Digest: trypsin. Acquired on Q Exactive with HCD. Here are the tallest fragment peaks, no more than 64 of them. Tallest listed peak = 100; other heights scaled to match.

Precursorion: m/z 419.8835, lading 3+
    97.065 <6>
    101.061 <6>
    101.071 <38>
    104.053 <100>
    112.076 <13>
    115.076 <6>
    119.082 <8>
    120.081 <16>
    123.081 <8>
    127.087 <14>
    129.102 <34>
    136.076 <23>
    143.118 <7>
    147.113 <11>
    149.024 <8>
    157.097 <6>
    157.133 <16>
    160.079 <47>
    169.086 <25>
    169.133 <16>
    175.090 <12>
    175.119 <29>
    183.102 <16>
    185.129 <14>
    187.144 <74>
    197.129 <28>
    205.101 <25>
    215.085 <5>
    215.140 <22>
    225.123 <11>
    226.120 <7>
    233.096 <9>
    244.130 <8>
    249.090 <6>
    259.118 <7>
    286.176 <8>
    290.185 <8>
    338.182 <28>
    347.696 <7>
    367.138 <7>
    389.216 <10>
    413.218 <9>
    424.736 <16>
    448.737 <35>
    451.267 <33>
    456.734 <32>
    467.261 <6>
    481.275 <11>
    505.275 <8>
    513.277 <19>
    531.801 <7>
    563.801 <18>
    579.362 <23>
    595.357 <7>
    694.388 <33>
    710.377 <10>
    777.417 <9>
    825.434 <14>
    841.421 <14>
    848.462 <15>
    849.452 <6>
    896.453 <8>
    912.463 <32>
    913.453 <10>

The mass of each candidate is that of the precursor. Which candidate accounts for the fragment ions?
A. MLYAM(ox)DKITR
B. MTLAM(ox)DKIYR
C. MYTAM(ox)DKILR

Pick B, MTLAM(ox)DKIYR. Ion matches (b and y): 2 for A, 13 for B and 2 for C.

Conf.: secure, 99%
Assigned peaks:
M immonium	104.053
y5	694.388
y3	451.267
y7	912.463
y7++	456.734
y1	175.119
y2	338.182
a2	205.101
y4	579.362
Y immonium	136.076
y8++	513.277
y9++	563.801
y7-CH4SO++	424.736
y7-CH4SO	848.462
y6	841.421
y8-CH4SO++	481.275
b2	233.096
y4++	290.185
int. TLA	286.176
y9-CH4SO++	531.801
y5++	347.696
b2-H2O	215.085